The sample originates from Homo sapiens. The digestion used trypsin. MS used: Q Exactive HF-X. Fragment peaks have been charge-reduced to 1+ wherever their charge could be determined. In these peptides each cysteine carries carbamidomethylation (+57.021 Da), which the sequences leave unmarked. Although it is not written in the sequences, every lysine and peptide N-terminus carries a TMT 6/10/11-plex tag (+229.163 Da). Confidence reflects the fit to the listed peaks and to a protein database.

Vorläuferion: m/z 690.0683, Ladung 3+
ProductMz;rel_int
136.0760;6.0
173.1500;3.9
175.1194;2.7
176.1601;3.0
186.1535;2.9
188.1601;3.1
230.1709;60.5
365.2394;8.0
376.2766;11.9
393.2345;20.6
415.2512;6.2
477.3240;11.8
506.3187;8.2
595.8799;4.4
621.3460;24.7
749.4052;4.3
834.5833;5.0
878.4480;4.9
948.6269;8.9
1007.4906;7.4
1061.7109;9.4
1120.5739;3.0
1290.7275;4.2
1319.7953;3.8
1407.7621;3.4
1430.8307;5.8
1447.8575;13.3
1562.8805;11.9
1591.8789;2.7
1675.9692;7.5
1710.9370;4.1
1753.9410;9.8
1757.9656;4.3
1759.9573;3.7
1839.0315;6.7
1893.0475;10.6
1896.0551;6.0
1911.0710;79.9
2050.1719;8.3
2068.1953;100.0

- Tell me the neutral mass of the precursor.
  2067.183 Da; that is (m/z − 1.00728) times 3.

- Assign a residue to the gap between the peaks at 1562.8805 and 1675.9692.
  The separation is 113.0887, consistent with leucine or isoleucine (L/I) at residue mass 113.0841.

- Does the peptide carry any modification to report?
  No modification to report.

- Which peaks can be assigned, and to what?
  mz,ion
376.2766,y1 +K
477.3240,y2 +T
834.5833,y3 +K
948.6269,y4 +N
1061.7109,y5 +L
595.8799,y6^2 +E
1319.7953,y7 +E
1447.8575,y8 +Q
1562.8805,y9 +D
1675.9692,y10 +I
393.2345,b1 +Y
506.3187,b2 +I
621.3460,b3 +D
749.4052,b4 +Q
878.4480,b5 +E
1007.4906,b6 +E
1120.5739,b7 +L
1591.8789,b9 +NK
1430.8307,y8-NH3
365.2394,a1
2068.1953,precursor
136.0760,imm. Y
230.1709,tag ion

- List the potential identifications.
  1. YIDQEELNKTK - confident

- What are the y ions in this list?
  y1, y2, y3, y4, y5, y6, y7, y8, y9 and y10.